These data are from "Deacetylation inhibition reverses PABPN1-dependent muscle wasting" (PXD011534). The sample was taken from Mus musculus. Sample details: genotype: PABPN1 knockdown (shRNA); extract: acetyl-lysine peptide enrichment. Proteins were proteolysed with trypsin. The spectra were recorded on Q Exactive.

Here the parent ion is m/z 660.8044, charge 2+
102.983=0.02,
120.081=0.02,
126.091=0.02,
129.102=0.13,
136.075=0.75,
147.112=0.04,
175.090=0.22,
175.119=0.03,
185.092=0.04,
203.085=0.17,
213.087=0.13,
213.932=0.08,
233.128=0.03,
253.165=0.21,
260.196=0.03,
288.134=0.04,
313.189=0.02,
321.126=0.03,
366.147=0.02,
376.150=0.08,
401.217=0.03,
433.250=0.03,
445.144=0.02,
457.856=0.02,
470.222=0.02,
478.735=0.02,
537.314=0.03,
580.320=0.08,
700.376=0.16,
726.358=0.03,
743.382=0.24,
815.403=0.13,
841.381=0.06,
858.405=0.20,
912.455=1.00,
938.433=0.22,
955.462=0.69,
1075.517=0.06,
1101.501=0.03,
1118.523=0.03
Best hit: AMYPDYFSK[Carbamyl]R (prob. 90%)
Molecular formula: C60H85N15O17S
Mass error: -2.0 ppm
Cleavages seen: 7 of 9
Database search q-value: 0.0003
Order not shown by the fragments: A1-M2, S8-K9
Peak labels: 136.075 [Imm-Y], 955.462 [y7+], 743.382 [y5+], 938.433 [y7-NH3+], 175.090 [a2+], 858.405 [y6+], 203.085 [b2+], 213.087 [internal-PD], 376.150 [internal-YPD], 580.320 [y4+], 841.381 [y6-NH3+], 185.092 [internal-PD-CO], 726.358 [y5-NH3+], 175.119 [y1+], 1101.501 [y8-NH3+], 1118.523 [y8+], 433.250 [y3+], 120.081 [Imm-F], 366.147 [b3+]